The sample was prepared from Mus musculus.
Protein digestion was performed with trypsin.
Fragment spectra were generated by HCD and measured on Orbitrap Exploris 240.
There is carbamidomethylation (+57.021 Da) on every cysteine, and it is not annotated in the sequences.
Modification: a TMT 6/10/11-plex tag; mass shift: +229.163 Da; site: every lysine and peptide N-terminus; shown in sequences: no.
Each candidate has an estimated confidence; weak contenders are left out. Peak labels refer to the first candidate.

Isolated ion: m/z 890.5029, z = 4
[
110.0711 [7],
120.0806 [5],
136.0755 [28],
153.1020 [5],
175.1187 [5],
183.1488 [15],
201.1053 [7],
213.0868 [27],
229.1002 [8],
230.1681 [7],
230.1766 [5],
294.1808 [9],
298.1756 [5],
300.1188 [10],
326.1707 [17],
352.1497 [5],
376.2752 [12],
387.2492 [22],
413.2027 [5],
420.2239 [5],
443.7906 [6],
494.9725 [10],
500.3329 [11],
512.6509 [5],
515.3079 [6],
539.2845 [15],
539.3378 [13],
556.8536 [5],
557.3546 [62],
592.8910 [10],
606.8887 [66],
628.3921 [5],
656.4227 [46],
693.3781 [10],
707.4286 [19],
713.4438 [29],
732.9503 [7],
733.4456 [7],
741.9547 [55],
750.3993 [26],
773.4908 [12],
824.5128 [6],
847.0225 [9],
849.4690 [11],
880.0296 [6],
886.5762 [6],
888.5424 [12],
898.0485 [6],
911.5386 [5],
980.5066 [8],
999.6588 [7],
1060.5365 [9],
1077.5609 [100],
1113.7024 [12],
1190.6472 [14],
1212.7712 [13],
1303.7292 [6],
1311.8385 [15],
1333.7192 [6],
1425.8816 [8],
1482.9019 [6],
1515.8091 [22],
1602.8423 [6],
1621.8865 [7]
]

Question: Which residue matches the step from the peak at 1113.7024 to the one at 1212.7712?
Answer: Spacing 99.0688 -> valine (V), residue mass 99.0684.

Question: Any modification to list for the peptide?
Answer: No reportable modification.

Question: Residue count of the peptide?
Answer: It has 29 residues.

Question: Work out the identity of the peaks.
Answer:
- immonium H, 110.07
- immonium Y, 136.08
- y1, 175.12
- int(PM-CO), 201.11
- int(PD), 213.09
- int(PM), 229.10
- intact tag, 230.17
- int(SPD), 300.12
- int(PDI), 326.17
- int(TYS), 352.15
- b3++, 387.25
- int(SPDI), 413.20
- b4++, 443.79
- b5++, 500.33
- y10++, 539.28
- b6++, 557.35
- b7++, 606.89
- b8++, 656.42
- y6, 693.38
- b9++, 713.44
- b10-H2O++, 732.95
- b10-NH3++, 733.45
- b10++, 741.95
- y7, 750.40
- b3, 773.49
- b12++, 847.02
- y8, 849.47
- b4, 886.58
- b13-H2O++, 888.54
- y9, 980.51
- b5, 999.66
- y10-NH3, 1060.54
- y10, 1077.56
- b6, 1113.70
- y11, 1190.65
- b7, 1212.77
- y12, 1303.73
- b8, 1311.84
- b9, 1425.88
- b10, 1482.90
- y14, 1515.81
- y15, 1602.84

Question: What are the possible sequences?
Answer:
  KADIINVVNGPITYSPDILPMVGPHQGVR: 0.99

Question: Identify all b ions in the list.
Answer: b3, b4, b5, b6, b7, b8, b9, b10 and b12.

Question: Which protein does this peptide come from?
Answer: Dimethylglycine dehydrogenase, mitochondrial (Dmgdh, Q9DBT9), residues 354 to 382.

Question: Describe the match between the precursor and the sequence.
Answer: Calculated m/z: 890.5022; error: +0.8 ppm.